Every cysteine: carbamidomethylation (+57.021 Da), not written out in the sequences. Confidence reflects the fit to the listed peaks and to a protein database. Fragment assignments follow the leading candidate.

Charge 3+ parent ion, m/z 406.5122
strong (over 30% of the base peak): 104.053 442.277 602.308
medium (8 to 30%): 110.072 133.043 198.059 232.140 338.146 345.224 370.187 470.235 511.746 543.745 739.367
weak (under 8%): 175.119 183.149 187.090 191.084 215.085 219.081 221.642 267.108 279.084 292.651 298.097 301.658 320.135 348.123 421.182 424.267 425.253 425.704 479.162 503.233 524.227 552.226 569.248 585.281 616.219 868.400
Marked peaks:
| m/z | ion |
|---|---|
| 175.119 | y1 +R |
| 232.140 | y2 +G |
| 345.224 | y3 +L |
| 442.277 | y4 +P |
| 221.642 | y4^2 |
| 602.308 | y5 +C |
| 301.658 | y5^2 |
| 739.367 | y6 +H |
| 370.187 | y6^2 |
| 543.745 | y9^2 +M(ox)AE |
| 279.084 | b2 +MM(ox) |
| 479.162 | b4 +AE |
| 616.219 | b5 +H |
| 424.267 | y4-H2O |
| 425.253 | y4-NH3 |
| 585.281 | y5-NH3 |
| 425.704 | y7-H2O^2 |
| 511.746 | y9-CH4SO^2 |
| 215.085 | b2-CH4SO |
| 552.226 | b5-CH4SO |
| 191.084 | int. M(ox)A-CO |
| 219.081 | int. M(ox)A |
| 267.108 | int. EH |
| 298.097 | int. HC |
| 320.135 | int. AEH-H2O |
| 338.146 | int. AEH |
| 348.123 | int. M(ox)AE |
| 104.053 | imm M |
| 110.072 | imm H |
| 133.043 | imm C(cam) |
Potential peptides:
* MM(ox)AEHCPLGR - 75%
* M(ox)MAEHCPLGR - 20%
The fragments leave the site open.
Neutral mass: 1216.515 Da

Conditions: Organism: Sordaria macrospora. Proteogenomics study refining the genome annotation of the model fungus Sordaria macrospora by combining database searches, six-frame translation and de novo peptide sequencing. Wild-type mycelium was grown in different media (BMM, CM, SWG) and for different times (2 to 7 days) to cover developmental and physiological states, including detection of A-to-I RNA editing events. Conditions of this sample: strain: R19027 (wild type); genotype: wild type; genome: PRJNA391581; material: mycelium; time: 7 days; medium: BMM liquid medium; method: trypsin digestion, pH 8. The digest was prepared with trypsin.